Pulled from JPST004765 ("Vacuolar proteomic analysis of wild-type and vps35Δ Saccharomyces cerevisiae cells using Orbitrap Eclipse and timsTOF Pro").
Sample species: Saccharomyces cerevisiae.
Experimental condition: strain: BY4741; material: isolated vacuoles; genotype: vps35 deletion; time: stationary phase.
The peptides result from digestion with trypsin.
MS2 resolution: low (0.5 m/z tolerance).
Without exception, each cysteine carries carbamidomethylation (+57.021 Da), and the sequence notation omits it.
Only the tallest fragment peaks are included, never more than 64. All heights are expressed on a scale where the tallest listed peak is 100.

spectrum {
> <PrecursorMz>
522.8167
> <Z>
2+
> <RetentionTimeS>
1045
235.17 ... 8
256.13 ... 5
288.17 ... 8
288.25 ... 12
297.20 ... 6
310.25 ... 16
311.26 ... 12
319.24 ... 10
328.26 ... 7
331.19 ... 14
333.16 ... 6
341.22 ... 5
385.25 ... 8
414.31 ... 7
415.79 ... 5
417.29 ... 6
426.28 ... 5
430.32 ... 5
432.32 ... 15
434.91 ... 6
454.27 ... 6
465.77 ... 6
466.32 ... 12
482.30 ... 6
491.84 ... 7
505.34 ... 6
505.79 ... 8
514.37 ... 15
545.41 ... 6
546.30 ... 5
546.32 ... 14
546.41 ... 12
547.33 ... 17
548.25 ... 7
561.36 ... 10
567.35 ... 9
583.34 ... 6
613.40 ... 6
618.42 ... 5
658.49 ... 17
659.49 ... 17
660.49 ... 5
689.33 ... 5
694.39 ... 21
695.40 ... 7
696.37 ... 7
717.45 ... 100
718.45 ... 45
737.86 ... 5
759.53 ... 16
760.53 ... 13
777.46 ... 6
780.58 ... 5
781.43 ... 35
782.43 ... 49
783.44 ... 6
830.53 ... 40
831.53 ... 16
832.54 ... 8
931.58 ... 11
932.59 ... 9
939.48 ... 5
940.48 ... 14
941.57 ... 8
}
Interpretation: LTIGVELTAK 99%
Theoretical neutral mass: 1043.6227 Da; Precursor mass error: -3.6 ppm; Intensity explained: 40%; Bond coverage: 7 of 9; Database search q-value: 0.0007; Taxon: Saccharomyces cerevisiae; Observed mass: 1043.619 Da; Residues whose order the peaks leave open: T8-K10
Peak identities: y7 717.45, y7+i 718.45, y8 830.53, y8+i 831.53, b3-H2O 310.25, y4 432.32, y6(2+) 331.19, b5-H2O or y9(2+) 466.32, y9 931.58, y3 319.24, y5 561.36, b4 385.25, b3 328.26, y4-H2O 414.31, b6 613.40, y8(2+) 415.79